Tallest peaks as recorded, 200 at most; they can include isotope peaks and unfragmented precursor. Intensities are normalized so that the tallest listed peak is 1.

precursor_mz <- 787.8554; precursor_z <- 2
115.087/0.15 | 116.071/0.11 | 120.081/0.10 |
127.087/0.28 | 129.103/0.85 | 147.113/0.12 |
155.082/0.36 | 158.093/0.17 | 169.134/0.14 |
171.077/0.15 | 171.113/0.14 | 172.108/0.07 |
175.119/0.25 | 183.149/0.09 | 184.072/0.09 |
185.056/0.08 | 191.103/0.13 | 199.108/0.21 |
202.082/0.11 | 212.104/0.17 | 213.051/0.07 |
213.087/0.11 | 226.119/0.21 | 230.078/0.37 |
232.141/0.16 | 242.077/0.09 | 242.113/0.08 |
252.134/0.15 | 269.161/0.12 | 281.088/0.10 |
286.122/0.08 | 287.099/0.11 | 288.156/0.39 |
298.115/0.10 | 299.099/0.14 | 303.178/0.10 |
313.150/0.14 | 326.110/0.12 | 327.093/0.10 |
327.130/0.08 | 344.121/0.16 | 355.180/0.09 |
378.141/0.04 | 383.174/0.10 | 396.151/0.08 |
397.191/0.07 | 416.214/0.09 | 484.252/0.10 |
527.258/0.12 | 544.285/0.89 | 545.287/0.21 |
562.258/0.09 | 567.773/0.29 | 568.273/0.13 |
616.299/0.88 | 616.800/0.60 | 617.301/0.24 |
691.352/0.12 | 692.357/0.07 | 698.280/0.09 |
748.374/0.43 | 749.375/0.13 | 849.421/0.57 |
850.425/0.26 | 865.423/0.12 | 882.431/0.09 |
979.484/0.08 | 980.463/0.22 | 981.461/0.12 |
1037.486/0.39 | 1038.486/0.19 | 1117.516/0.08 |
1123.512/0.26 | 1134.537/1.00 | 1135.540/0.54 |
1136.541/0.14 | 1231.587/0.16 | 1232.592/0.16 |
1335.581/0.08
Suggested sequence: (+57.02)-GDGGPPGMTGFP(+15.99)GAAGR (confidence 0.75); or other (confidence 0.25)
Explained peaks:
y12: 1134.537
y6: 544.285
y13(2+): 616.299
y13(2+) iso1: 616.800
y9: 849.421
y12 iso1: 1135.540
y8: 748.374
y11: 1037.486
b2: 230.078
internal-GP: 155.082
y12(2+): 567.773
internal-GP-CO: 127.087
y9 iso1: 850.425
y1: 175.119
y13(2+) iso2: 617.301
y10: 980.463
y6 iso1: 545.287
y11 iso1: 1038.486
internal-GGP: 212.104
y1-NH3: 158.093
y2: 232.141
y13: 1231.587
b4: 344.121
y13 iso1: 1232.592
internal-GPP: 252.134
internal-P(+15.99)G: 171.077
y12 iso2: 1136.541
internal-P(+15.99)GAA: 313.150
y12(2+) iso1: 568.273
y8 iso1: 749.375
y6-NH3: 527.258
y7: 691.352
b4-H2O: 326.110
y10 iso1: 981.461
a2: 202.082
b3: 287.099
y3: 303.178
internal-PPGM: 383.174
imm. F: 120.081
y9-H2O(2+): 416.214
internal-DGGP: 327.130
y12-NH3: 1117.516
internal-P(+15.99)GA: 242.113
internal-PGM: 286.122
y7 iso1: 692.357

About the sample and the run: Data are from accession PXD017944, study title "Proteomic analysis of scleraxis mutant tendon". Sample source (organism): Mus musculus. The sample: material: plantaris tendon; genotype: wild type; treatment: mechanical overload; time: 7 days overload; extract: 4 M guanidine-HCl soluble fraction. The digestion used trypsin. Recorded on Q Exactive.